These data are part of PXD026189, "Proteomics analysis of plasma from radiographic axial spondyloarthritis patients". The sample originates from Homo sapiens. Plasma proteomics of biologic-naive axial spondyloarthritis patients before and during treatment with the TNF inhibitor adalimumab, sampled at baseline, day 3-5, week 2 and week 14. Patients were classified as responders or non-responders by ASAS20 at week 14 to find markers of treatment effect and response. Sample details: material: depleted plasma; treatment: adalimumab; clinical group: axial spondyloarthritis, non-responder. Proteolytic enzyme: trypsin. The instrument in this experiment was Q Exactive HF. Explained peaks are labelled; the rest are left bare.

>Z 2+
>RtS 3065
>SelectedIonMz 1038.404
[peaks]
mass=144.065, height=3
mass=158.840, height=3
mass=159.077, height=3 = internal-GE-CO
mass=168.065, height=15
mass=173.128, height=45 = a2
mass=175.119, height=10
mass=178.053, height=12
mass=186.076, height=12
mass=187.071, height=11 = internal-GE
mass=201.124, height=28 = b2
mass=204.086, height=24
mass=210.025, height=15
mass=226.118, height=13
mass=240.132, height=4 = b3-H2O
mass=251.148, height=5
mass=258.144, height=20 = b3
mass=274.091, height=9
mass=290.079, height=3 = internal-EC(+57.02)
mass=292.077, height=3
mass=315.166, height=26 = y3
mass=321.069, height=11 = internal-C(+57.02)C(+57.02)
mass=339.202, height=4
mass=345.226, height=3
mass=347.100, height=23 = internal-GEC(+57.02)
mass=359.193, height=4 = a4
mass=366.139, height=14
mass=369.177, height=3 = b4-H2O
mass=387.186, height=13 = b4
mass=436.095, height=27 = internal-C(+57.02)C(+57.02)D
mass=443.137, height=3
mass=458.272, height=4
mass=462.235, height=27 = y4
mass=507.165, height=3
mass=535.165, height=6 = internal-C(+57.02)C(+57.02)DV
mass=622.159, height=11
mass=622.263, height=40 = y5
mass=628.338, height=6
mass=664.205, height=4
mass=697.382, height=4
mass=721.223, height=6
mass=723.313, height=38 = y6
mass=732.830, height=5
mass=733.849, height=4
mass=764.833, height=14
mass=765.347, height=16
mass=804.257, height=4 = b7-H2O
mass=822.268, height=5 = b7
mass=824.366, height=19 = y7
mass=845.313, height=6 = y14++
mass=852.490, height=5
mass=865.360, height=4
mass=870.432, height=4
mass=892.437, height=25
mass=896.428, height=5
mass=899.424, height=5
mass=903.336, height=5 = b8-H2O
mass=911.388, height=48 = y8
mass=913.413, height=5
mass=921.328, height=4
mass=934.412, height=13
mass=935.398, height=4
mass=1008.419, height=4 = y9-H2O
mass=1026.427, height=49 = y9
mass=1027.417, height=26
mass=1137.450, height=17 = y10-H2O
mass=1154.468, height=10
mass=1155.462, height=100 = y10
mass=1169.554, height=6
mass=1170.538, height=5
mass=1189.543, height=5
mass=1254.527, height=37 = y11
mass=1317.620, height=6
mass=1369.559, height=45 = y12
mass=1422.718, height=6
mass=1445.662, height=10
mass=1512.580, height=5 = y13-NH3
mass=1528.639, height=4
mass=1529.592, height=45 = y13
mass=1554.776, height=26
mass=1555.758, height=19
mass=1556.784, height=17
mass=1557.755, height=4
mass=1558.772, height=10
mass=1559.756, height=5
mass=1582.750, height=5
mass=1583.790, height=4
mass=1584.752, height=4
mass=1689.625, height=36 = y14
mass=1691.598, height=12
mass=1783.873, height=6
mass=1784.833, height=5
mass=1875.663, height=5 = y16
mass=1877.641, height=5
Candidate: SLGEC(+57.02)C(+57.02)DVEDSTTC(+57.02)FN(-17.03)AK
Probability correct: 0.70
Observed mass: 2074.793 Da